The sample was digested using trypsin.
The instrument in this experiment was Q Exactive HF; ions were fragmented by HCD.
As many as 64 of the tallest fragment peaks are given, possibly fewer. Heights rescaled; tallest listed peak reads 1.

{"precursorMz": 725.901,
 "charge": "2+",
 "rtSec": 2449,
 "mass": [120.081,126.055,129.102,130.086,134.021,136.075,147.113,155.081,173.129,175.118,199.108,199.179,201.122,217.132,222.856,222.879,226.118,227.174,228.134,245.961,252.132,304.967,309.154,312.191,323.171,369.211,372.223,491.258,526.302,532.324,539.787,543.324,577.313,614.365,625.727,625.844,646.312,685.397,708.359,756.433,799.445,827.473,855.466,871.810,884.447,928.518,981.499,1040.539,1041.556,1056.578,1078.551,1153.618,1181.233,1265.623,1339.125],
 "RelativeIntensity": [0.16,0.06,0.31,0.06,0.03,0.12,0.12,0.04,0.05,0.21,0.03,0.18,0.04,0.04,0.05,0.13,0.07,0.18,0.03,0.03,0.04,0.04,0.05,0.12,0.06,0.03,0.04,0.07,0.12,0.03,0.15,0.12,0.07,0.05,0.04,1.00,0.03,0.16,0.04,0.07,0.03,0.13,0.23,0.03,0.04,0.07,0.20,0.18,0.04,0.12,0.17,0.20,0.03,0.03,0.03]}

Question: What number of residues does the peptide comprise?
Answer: A total of 16 residues.

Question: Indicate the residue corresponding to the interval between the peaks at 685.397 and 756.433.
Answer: The difference is 71.036, which corresponds to alanine (A), residue mass 71.037.

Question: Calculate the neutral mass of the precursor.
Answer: Subtract 1.00728 from the m/z and multiply the result by 2: 1449.787 Da.

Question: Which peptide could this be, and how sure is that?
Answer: SLPPGATAAAAPGTLR (99%)

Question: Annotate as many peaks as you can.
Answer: internal PG 155.081; a2 173.129; y1 175.118; b2 201.122; internal PGA 226.118; internal PPG 252.132; internal PPGA 323.171; internal PGTL 369.211; y3-17 372.223; y5-17 526.302; y5 543.324; y13^2 577.313; y6 614.365; y14^2 625.844; y7 685.397; y8 756.433; y9 827.473; y10 928.518; y12 1056.578; y13 1153.618